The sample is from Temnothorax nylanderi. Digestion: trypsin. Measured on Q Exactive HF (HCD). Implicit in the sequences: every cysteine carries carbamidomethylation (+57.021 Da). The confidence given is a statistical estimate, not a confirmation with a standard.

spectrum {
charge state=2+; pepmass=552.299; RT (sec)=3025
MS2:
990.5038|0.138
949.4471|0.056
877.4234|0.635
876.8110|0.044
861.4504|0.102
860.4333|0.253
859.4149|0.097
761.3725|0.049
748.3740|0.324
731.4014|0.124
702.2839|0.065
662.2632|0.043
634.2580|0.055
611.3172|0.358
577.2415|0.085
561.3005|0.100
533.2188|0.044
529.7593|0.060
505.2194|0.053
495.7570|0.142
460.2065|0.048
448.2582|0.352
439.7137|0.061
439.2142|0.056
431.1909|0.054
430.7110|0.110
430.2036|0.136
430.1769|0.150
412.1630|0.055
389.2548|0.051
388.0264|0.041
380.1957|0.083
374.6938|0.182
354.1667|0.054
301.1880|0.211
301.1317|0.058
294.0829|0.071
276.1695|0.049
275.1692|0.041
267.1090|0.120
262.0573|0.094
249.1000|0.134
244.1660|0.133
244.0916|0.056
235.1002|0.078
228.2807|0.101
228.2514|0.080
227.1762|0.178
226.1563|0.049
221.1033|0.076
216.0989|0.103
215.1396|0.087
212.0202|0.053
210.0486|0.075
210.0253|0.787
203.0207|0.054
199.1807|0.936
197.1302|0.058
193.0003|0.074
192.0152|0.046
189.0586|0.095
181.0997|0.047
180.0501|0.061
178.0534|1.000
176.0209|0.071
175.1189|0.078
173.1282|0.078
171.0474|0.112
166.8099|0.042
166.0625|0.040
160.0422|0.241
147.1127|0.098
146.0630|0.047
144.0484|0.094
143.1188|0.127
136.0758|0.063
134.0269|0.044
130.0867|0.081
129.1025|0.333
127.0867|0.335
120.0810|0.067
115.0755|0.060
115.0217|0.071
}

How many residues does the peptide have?
The peptide is 9 residues long.

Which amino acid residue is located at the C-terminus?
Lysine [K].

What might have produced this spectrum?
LIEHYFGPK (very strong)

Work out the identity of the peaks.
ion	m/z
y1	147.11
y2	244.17
y3	301.19
y4	448.26
y5	611.32
y6	748.37
y6^2	374.69
y7	877.42
y7^2	439.21
y8	990.50
y8^2	495.76
b2	227.18
b7	860.43
y1-H2O	129.10
y1-NH3	130.09
y2-H2O	226.16
y7-H2O	859.41
a2	199.18
EH-H2O internal	249.10
EH internal	267.11
HY internal	301.13
IEH internal	380.20
HYFG internal	505.22
EHYF internal	577.24
F immonium	120.08
Y immonium	136.08
y7^2 iso1	439.71

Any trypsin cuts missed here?
It has none.